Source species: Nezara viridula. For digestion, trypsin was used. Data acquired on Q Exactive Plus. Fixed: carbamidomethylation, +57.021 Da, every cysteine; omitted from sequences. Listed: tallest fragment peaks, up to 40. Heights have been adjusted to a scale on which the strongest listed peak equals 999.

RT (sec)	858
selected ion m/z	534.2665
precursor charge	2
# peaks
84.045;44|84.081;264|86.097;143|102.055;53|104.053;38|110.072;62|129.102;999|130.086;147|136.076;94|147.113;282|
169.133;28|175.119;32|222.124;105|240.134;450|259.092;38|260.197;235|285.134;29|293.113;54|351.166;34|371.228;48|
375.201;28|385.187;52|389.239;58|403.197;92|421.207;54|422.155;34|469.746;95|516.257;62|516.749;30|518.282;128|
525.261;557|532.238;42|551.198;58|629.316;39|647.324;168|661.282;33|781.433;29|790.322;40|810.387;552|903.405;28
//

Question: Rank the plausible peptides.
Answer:
#1 EKYEEELK, 98%

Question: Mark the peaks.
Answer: 147.113 = y1 +K | 260.197 = y2 +L | 389.239 = y3 +E | 518.282 = y4 +E | 647.324 = y5 +E | 810.387 = y6 +Y | 469.746 = y7++ +K | 421.207 = b3 +EKY | 129.102 = y1-H2O | 130.086 = y1-NH3 | 371.228 = y3-H2O | 629.316 = y5-H2O | 240.134 = b2-H2O | 403.197 = b3-H2O | 532.238 = b4-H2O | 661.282 = b5-H2O | 790.322 = b6-H2O | 903.405 = b7-H2O | 102.055 = a1 | 525.261 = precursor-H2O++ | 259.092 = int. EE | 293.113 = int. YE | 422.155 = int. YEE | 551.198 = int. YEEE | 84.045 = imm. E-H2O | 84.081 = imm. K-NH3 | 86.097 = imm. L/I | 136.076 = imm. Y